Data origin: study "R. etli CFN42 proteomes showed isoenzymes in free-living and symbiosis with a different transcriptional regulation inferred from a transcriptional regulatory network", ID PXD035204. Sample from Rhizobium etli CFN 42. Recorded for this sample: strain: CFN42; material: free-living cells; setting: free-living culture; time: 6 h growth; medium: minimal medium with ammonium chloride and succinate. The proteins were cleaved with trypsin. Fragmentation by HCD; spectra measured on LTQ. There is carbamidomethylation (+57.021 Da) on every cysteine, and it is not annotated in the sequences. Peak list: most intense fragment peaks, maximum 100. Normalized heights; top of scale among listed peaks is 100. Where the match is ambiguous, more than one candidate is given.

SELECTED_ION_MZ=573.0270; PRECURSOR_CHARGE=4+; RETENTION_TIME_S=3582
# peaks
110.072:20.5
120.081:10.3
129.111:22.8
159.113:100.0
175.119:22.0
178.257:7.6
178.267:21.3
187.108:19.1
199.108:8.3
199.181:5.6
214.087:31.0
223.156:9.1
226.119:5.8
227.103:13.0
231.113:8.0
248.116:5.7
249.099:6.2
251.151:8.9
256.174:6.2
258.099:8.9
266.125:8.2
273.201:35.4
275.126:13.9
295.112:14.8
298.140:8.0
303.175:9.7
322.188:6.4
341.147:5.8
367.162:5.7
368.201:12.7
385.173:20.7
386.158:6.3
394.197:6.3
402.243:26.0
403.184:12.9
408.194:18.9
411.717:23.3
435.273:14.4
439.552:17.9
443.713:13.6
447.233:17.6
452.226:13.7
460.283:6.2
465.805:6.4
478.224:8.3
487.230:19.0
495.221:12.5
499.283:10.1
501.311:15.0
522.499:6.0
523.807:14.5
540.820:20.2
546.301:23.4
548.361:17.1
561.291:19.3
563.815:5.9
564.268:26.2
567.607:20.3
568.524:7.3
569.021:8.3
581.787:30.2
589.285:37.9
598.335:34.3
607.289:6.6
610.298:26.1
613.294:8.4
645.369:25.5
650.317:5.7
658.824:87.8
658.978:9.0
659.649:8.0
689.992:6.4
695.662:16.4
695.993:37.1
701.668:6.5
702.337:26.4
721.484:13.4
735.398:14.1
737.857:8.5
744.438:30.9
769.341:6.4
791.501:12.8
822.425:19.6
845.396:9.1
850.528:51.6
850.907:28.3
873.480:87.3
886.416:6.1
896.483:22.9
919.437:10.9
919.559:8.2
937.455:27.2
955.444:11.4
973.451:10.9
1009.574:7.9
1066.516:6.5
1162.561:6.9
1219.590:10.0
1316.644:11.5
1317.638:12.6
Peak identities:
ion	m/z
a2	159.113
y11²⁺	658.824
b5	589.285
y4	598.335
y9²⁺	581.787
y15²⁺	850.907
y7	937.455
y12²⁺	702.337
b11²⁺	564.268
y10²⁺	610.298
y6²⁺	411.717
y1	175.119
internal PEAS	385.173
immonium H	110.072
y15³⁺	567.607
y6	822.425
a5	561.291
b2	187.108
b9²⁺	487.230
b7²⁺	408.194
y11³⁺	439.552
y3	435.273
y5	735.398
internal HH	275.126
b4	452.226
b8²⁺	443.713
internal PE	227.103
internal QHH	403.184
y5²⁺	368.201
y11 13C	1317.638
internal PGPQD	495.221
y11	1316.644
b9-H2O	955.444
y16²⁺	919.437
b9	973.451
immonium F	120.081
y10	1219.590
y17³⁺	658.978
y13²⁺	737.857
y16³⁺	613.294
internal PE-CO	199.108
b9-H2O²⁺	478.224
internal QH	266.125
b3-NH3	298.140
p-H2O⁴⁺	568.524
y9	1162.561
y18³⁺	701.668
y2	322.188
b15-NH3²⁺	769.341
b8	886.416
internal PQD	341.147
internal PQ	226.119
y11-NH3²⁺	650.317
Possible identities:
1. SVQHHPEASPGPQDSHYLFR | 99%
Molecular formula: C101H145N31O31; Monoisotopic mass: 2288.0723 Da; Error: +2.9 ppm; Matched intensity: 56%; Backbone bonds with an ion: 16 of 19; Protein match: Carbamoyl phosphate synthase small chain (carA, Q2K612); Protein positions: 364-383; Taxon: Rhizobium etli; Precursor neutral mass: 2288.079 Da; Termini: one end was not made by the enzyme; Order taken from the database: S1-V2, P6-E7, P12-Q13